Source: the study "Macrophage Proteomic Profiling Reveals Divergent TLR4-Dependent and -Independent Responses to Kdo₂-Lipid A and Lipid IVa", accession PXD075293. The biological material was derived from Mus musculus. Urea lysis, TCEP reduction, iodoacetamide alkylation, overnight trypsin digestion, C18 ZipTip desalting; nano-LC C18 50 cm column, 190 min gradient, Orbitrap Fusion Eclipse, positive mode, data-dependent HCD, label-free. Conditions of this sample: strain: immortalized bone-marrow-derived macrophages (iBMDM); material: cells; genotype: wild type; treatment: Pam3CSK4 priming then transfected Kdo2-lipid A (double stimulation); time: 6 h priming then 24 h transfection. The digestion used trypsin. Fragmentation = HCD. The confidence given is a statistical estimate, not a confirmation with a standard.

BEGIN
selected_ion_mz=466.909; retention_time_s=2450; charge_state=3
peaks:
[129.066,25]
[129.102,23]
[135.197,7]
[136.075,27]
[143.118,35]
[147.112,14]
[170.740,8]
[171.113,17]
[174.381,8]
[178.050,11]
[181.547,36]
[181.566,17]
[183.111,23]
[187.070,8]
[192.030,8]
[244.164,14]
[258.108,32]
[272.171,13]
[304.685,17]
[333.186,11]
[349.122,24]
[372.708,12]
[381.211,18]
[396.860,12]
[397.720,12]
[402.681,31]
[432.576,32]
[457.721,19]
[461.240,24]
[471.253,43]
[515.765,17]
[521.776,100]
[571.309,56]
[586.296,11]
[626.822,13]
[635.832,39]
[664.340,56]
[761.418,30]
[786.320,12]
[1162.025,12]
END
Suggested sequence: AGEVTFADAHRPK - confident
Modified residues: none; Elemental formula: C61H95N19O19; Theoretical neutral mass: 1397.7052 Da; Explained intensity: 51%; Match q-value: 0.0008; Protein match: Serine/arginine-rich splicing factor 5 (Srsf5, O35326); Organism: Mus musculus; Observed mass: 1397.705 Da; Specificity: one end was not made by the enzyme
Ion assignments: 147.112 (y1) | 244.164 (y2) | 304.685 (y5++) | 397.720 (y7++) | 471.253 (y8++) | 521.776 (y9++) | 571.309 (y10++) | 381.211 (y10+++) | 635.832 (y11++) | 664.340 (y12++) | 129.066 (b2) | 258.108 (b3) | 129.102 (y1-H2O) | 626.822 (y11-H2O++) | 187.070 (int(GE))